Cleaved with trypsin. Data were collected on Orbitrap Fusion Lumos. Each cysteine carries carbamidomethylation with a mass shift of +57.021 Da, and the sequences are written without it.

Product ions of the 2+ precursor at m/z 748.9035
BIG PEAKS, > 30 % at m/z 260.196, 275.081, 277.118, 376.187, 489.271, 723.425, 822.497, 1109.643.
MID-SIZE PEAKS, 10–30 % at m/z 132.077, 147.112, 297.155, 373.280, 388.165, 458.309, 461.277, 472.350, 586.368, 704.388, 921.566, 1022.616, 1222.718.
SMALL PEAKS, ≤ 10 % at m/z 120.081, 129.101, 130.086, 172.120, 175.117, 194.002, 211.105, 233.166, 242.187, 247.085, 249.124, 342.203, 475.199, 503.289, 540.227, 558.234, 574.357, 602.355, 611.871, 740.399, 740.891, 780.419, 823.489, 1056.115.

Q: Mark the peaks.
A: 175.117 y1, 458.309 y4, 586.368 y5, 723.425 y6, 822.497 y7, 921.566 y8, 461.277 y8(2+), 1022.616 y9, 1109.643 y10, 1222.718 y11, 611.871 y11(2+), 275.081 b2, 388.165 b3, 475.199 b4, 503.289 y9-17(2+), 558.234 b5-18, 247.085 a2, 740.399 precursor-17(2+)

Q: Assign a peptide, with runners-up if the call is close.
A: NCISTVVHQGLIR 99%

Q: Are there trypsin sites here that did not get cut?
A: It has none.

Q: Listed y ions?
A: y1, y4, y5, y6, y7, y8, y9, y10 and y11.